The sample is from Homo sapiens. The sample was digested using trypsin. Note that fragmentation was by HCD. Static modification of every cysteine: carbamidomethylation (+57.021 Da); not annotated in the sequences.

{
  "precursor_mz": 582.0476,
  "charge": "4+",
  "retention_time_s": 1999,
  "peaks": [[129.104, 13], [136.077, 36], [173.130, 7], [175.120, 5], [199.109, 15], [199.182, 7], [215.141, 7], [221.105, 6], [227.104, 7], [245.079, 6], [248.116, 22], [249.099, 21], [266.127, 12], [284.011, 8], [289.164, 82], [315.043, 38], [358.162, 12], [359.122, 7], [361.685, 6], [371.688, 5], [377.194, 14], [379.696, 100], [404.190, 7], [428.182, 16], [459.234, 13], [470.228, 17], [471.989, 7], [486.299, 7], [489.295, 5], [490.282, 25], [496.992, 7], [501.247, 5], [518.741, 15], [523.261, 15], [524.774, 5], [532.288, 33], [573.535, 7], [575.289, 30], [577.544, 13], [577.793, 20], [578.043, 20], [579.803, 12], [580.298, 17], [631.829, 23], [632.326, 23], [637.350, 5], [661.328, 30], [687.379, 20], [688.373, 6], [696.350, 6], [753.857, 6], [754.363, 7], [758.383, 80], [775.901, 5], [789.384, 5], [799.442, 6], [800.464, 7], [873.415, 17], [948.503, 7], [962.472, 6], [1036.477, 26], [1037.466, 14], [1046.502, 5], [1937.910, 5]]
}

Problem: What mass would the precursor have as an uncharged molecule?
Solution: With 1.00728 as the proton mass, (m/z − 1.00728) × 4 = 2324.161 Da.

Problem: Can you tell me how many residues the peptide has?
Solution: Length: 19 residues.

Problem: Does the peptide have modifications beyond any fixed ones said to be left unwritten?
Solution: No, none to report.

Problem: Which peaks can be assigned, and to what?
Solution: y_1 (175.12); y_2 (289.16); y_3 (404.19); y_4 (532.29); y_5 (661.33); y_6 (758.38); y_6++ (379.70); y_7 (873.42); y_8 (1036.48); y_8++ (518.74); y_9++ (575.29); y_10++ (631.83); y_11++ (696.35); y_12++ (753.86); b_2 (266.13); b_13+++ (523.26); b_2-H2O (248.12); b_2-NH3 (249.10); b_3-NH3 (377.19); b_4-H2O (489.30); b_4-NH3 (490.28); b_6-NH3 (688.37); b_8-NH3++ (459.23); b_9-NH3 (1046.50); b_10-H2O++ (579.80); b_10-NH3++ (580.30); precursor-H2O++++ (577.54); precursor-NH3++++ (577.79); PT internal (199.11); PE internal (227.10); DE internal (245.08); DEL internal (358.16); NDE internal (359.12); PTND internal (428.18); DPEK internal (470.23); imm Y (136.08); precursor-NH3++++ 13C (578.04); y_10++ 13C (632.33); y_12++ 13C (754.36)

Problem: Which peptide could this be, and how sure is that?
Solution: QHKIPTNDELLYDPEKDNR (confident)

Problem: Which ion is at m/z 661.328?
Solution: mz=661.328; ion=y_5; description=the last 5 residues (EKDNR), charge 1+

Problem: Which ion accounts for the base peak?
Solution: Peak at m/z 379.696, assigned y_6++: the last 6 residues (PEKDNR), charge 2+.

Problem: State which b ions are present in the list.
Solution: b2 and b13.

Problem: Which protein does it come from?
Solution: E2F-associated phosphoprotein (EAPP, Q56P03), residues 128 to 146.